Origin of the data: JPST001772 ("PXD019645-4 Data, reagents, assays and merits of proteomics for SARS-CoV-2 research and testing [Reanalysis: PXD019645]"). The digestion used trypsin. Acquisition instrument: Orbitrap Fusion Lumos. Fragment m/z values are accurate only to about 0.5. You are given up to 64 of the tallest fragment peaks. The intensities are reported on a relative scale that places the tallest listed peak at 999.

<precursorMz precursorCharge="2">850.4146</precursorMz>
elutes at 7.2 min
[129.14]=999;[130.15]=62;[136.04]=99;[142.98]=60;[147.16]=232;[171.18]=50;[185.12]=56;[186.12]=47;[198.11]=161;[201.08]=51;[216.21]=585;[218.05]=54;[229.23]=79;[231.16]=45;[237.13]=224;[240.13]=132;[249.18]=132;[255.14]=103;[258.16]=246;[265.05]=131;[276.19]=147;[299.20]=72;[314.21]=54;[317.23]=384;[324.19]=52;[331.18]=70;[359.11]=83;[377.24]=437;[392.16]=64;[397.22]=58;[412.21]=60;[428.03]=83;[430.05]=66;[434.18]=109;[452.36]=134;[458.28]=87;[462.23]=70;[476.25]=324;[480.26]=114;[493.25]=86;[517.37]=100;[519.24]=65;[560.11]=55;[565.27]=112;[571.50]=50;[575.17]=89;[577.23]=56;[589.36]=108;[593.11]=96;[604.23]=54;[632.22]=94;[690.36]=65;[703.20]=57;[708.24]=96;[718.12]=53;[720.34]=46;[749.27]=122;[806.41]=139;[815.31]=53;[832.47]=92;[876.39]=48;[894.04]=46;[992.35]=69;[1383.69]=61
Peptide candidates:
- SKTYLDGEGC[+57.0215]IVTEK 0.99
Elemental formula: C72H118N18O27S
Theoretical neutral mass: 1698.8135 Da
Explained intensity: 64%
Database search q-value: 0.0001
Precursor neutral mass: 1698.815 Da
Order taken from the database: S1-K2, L5-D6, G7-E8
Peak identities: 129.14 [y1-H2O]; 136.04 [imm(Y)]; 147.16 [y1]; 198.11 [b2-H2O]; 216.21 [b2]; 258.16 [y2-H2O]; 276.19 [y2]; 299.20 [b3-H2O]; 317.23 [b3]; 359.11 [y3-H2O]; 377.24 [y3]; 452.36 [a4]; 458.28 [y4-H2O]; 462.23 [b4-H2O]; 476.25 [y4]; 480.26 [b4]; 565.27 [a5]; 571.50 [y5-H2O]; 589.36 [y5]; 690.36 [b6-H2O]; 708.24 [b6]; 749.27 [y6]; 806.41 [y7]; 876.39 [b8-H2O]; 992.35 [y9]; 1383.69 [y12]